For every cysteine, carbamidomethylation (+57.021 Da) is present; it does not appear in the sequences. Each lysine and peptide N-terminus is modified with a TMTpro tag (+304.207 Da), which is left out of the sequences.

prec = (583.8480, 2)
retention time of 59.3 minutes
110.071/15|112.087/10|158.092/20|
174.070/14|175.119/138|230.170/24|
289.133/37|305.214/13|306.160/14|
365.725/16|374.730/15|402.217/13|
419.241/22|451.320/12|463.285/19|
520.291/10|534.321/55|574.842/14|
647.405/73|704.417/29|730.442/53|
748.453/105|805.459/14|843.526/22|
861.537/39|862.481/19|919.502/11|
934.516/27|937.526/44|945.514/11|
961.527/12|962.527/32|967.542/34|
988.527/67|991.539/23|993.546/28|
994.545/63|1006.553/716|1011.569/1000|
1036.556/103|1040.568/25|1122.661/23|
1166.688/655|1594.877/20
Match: GTALTLMR
Probability: 99%
Not ruled out: none found
Modified residues: only the fixed ones; Formula: C44[13C]7H92N12[15N]2O14S; Matched intensity: 37%; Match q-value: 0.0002; Stretches of unproven order: none
Marked peaks:
mz,ion
112.087,imm. R-17
158.092,y1-17
175.119,y1
289.133,y2-17
305.214,intact tag
306.160,y2
402.217,y3-17
419.241,y3
463.285,b2
520.291,y4
534.321,b3
574.842,parent-18(2+)
647.405,b4
704.417,y6
730.442,b5-18
748.453,b5
805.459,y7
843.526,b6-18
861.537,b6
1166.688,parent

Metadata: Origin (species): Rattus norvegicus. Recorded for this sample: material: hippocampus; time: young adult (8 weeks old at start); tmt mix: ethanol gavage and water gavage rats; fraction: 11. Enzyme: trypsin. MS/MS acquired on Q Exactive HF.